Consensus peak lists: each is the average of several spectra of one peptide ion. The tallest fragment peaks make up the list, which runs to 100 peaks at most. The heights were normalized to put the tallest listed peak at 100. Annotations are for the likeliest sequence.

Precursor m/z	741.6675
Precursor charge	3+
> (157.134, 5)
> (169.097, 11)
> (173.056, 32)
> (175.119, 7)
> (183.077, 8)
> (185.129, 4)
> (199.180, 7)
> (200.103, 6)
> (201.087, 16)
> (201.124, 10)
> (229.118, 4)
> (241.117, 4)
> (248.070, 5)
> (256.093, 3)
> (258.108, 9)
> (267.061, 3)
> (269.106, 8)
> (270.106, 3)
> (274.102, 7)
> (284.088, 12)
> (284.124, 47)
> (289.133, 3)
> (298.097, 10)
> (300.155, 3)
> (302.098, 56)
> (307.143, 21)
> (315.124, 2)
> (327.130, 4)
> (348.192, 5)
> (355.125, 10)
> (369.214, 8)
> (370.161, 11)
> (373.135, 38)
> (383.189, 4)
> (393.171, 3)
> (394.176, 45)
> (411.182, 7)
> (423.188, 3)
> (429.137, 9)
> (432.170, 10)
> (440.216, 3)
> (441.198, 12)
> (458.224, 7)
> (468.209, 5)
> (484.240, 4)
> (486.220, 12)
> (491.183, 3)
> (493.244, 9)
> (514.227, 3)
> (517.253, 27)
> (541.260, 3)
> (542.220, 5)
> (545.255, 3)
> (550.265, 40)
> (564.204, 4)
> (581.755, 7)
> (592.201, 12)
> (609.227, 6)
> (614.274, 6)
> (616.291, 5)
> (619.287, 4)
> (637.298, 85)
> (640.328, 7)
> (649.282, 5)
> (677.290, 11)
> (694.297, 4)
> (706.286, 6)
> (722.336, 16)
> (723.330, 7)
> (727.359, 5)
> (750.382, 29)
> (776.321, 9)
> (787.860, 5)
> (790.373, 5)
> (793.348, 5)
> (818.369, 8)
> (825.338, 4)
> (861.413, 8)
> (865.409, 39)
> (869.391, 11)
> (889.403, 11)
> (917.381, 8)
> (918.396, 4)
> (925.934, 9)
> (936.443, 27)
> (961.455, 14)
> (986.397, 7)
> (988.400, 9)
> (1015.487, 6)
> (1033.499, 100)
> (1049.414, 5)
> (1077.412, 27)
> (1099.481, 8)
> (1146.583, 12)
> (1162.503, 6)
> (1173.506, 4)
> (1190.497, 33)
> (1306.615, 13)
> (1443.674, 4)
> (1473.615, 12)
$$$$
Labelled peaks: 157.134 is internal AL-CO | 169.097 is internal PA | 173.056 is b2 | 183.077 is internal EA-H2O | 185.129 is internal AL | 201.087 is internal EA | 201.124 is internal IS | 229.118 is internal DI | 248.070 is internal SC[Carbamidomethyl] | 258.108 is internal GEA | 269.106 is internal MH | 270.106 is internal HC[Carbamidomethyl]-CO | 274.102 is a3 | 284.088 is b3-H2O | 284.124 is internal PAD | 289.133 is y2-H2O | 298.097 is internal HC[Carbamidomethyl] | 300.155 is internal ADI | 302.098 is b3 | 307.143 is y2 | 348.192 is internal ALY | 355.125 is b4-H2O | 373.135 is b4 | 394.176 is y3 | 411.182 is internal HC[Carbamidomethyl]L | 429.137 is internal MHC[Carbamidomethyl] | 432.170 is internal YMH | 458.224 is a5 | 468.209 is b5-H2O | 484.240 is internal PADIS | 486.220 is b5 | 493.244 is y4 | 517.253 is y10++ | 541.260 is internal PADISG | 542.220 is internal MHC[Carbamidomethyl]L | 545.255 is internal LYMH | 550.265 is y5 | 592.201 is internal YMHC[Carbamidomethyl] | 619.287 is y6-H2O | 637.298 is y6 | 649.282 is b6 | 722.336 is y13++ | 750.382 is y7 | 787.860 is y14++ | 865.409 is y8 | 869.391 is y15++ | 917.381 is b8 | 918.396 is b8 iso1 | 925.934 is y16++ | 936.443 is y9 | 961.455 is y17++ | 1015.487 is y10-H2O | 1033.499 is y10 | 1049.414 is a9 | 1077.412 is b9 | 1146.583 is y11 | 1162.503 is a10 | 1190.497 is b10 | 1306.615 is y12 | 1443.674 is y13 | 1473.615 is b13
Match: DGEALYMHC[Carbamidomethyl]LPADISGVSC[Carbamidomethyl]K (prob. 99%)
Formula: C93H147N25O32S3 | Calculated monoisotopic mass: 2221.9806 Da | Explained intensity: 81% | Species: Escherichia coli | Residues the ladder does not order: D1-G2, C19-K20

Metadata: Material from Escherichia coli was analysed. The fragments were produced by HCD.